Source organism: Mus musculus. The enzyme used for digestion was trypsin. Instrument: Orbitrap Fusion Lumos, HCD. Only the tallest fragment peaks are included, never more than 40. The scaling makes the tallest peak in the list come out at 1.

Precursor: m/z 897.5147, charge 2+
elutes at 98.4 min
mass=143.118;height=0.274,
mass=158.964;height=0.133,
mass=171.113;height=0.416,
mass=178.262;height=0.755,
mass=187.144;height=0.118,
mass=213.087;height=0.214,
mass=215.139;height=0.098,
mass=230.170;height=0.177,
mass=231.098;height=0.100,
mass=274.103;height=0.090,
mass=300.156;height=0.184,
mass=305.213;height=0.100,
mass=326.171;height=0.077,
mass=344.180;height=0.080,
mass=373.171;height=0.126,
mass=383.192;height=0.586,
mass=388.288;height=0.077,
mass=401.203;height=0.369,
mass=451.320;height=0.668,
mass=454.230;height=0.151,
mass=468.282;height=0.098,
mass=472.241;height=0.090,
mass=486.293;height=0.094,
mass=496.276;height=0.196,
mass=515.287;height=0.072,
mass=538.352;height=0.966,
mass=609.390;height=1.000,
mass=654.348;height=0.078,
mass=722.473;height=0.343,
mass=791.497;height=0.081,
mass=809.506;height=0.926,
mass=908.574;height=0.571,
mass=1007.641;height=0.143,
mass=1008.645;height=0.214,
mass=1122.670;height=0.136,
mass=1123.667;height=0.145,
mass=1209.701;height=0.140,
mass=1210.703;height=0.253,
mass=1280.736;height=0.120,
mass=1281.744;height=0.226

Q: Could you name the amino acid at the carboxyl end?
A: K (lysine).

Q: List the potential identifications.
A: GLETIASDVVSLASK[+304.2071]
Estimated confidence: very strong

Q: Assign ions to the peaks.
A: 609.390 -> y3+, 538.352 -> y2+, 809.506 -> y5+, 451.320 -> y1+, 383.192 -> b4-H2O+, 908.574 -> y6+, 171.113 -> b2+, 401.203 -> b4+, 722.473 -> y4+, 143.118 -> a2+, 213.087 -> int. ET-H2O, 496.276 -> b5-H2O+, 300.156 -> b3+, 1123.667 -> y8+ isotope, 1007.641 -> y7+, 1209.701 -> y9+, 1122.670 -> y8+, 373.171 -> int. ASDV, 1280.736 -> y10+, 187.144 -> int. TI-CO, 231.098 -> int. ET, 305.213 -> tag ion, 215.139 -> int. TI, 274.103 -> int. ASD, 791.497 -> y5-H2O+, 344.180 -> int. LET, 654.348 -> b7-H2O+, 326.171 -> int. LET-H2O